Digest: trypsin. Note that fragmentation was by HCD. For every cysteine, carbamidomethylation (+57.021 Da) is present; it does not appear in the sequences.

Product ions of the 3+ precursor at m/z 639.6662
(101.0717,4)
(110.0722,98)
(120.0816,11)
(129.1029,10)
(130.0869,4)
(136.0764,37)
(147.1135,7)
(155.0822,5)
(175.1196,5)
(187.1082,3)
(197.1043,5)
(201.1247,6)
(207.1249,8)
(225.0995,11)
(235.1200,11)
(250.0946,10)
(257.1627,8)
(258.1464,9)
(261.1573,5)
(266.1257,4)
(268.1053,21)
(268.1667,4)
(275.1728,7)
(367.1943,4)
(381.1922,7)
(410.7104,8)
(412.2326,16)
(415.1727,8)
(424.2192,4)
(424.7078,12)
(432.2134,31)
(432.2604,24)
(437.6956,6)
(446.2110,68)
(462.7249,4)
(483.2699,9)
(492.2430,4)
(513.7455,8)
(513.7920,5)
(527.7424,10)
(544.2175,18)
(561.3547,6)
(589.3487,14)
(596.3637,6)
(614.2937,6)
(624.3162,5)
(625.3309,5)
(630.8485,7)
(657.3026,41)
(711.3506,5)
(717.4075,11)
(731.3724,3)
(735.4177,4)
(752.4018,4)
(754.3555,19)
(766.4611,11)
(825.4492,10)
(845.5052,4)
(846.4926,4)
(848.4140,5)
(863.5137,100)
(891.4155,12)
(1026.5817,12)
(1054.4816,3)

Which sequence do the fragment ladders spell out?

The precursor at m/z 639.6662, charge 3+, has a neutral mass of 1915.977 Da.

The y ladder begins at 19.018 (water plus a proton) and is read from the C-terminus:
y1 147.1135: +128.0957 = K
y2 275.1728: +128.0593 = Q
y3 412.2326: +137.0598 = H
y4 483.2699: +71.0373 = A
y? 766.4611: +283.1912 = a gap, left open
y? 863.5137: +97.0526 = P
y? 1026.5817: +163.0680 = Y
Subtract the last y ion from the whole peptide (MH+): 890.40 = a gap, left open

The b ions, taken from the N-terminus, build up from a proton (1.007):
b? 268.1053: +267.0980 = a gap, left open
b? 415.1727: +147.0674 = F
b? 544.2175: +129.0448 = E
b? 657.3026: +113.0851 = L/I
b? 754.3555: +97.0529 = P
b? 891.4155: +137.0600 = H
b? 1054.4816: +163.0661 = Y

Reading, N- to C-terminus: {267.0980}FELPHYP{283.1912}AHQK (unresolved stretches are given as masses). L stands for leucine or isoleucine, which have the same mass.

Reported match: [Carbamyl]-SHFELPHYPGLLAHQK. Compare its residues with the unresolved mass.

- [Carbamyl]-SH: calculated 267.097, observed 267.0980
- GLL: calculated 283.190, observed 283.1912
Calculated mass 1915.969 Da; observed 1915.977 Da.

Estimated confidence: 0.99
Fragment annotation: 101.0717: immonium Q | 110.0722: immonium H | 120.0816: immonium F | 129.1029: y1-H2O | 130.0869: y1-NH3 | 136.0764: immonium Y | 147.1135: y1 | 155.0822: int(PG) | 207.1249: int(PH-CO) | 235.1200: int(PH) | 250.0946: b2-H2O | 257.1627: y2-H2O | 258.1464: y2-NH3 | 266.1257: int(HQ) | 268.1053: b2 | 268.1667: int(PGL) | 275.1728: y2 | 412.2326: y3 | 415.1727: b3 | 432.2604: y8 2+ | 446.2110: b7 2+ | 483.2699: y4 | 513.7920: y9 2+ | 527.7424: b8 2+ | 544.2175: b4 | 589.3487: int(PGLLAH) | 630.8485: y11 2+ | 657.3026: b5 | 754.3555: b6 | 766.4611: y7 | 825.4492: y14 2+ | 846.4926: y8-NH3 | 863.5137: y8 | 891.4155: b7 | 1026.5817: y9 | 1054.4816: b8